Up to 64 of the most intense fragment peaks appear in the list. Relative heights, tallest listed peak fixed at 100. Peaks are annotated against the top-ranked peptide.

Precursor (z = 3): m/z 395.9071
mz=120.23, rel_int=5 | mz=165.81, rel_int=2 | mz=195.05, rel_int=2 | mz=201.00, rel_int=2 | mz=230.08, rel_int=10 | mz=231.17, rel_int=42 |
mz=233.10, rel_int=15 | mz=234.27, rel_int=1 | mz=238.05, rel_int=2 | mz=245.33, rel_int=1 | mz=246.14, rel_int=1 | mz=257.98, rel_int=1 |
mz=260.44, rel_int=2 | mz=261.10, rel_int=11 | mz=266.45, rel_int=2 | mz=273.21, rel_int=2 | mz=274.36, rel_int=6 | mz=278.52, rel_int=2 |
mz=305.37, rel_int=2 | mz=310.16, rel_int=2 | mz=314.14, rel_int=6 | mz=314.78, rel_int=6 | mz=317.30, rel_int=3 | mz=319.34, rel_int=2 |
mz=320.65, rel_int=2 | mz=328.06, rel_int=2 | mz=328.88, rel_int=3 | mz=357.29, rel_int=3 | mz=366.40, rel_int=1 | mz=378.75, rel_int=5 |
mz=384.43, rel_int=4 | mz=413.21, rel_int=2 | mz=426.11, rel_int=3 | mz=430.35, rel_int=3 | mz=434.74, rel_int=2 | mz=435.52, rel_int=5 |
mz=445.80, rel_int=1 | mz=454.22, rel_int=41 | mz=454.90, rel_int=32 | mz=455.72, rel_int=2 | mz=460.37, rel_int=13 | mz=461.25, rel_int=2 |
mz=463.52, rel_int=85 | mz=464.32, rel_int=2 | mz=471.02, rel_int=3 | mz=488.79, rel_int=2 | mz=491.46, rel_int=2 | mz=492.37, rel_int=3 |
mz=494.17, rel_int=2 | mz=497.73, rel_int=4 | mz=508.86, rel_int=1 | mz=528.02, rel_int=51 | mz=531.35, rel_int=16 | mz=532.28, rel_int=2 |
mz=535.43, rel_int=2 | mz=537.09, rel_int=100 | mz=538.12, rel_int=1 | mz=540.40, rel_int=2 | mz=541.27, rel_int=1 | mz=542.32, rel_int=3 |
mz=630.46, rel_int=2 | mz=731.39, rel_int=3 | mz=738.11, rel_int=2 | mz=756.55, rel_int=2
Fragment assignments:
- 317.30: y3 +AVK
- 430.35: y4 +I
- 531.35: y5 +T
- 731.39: y7 +TV
- 463.52: y9(2+) +GH
- 537.09: y10(2+) +F
- 261.10: b2 +LF
- 378.75: b7(2+)
- 413.21: y4-NH3
- 454.22: y9-H2O(2+)
- 233.10: a2
- 532.28: y5+i
Best candidate: LFGHTVTIAVK
Est. probability: 0.99
Mods: none | Formula: C56H92N14O14 | Calculated mass: 1184.6917 Da | Share of listed intensity explained: 52% | Backbone bonds with an ion: 6 of 10 | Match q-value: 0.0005 | Stretches of unproven order: G3-H4, T5-V6, A9-K11

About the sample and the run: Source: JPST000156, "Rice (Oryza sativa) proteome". The specimen is from Oryza sativa. Digestion was done with trypsin. The mass spectrometer used for acquisition was LTQ Orbitrap. Fragment masses are of low resolution, good to about 0.5 m/z.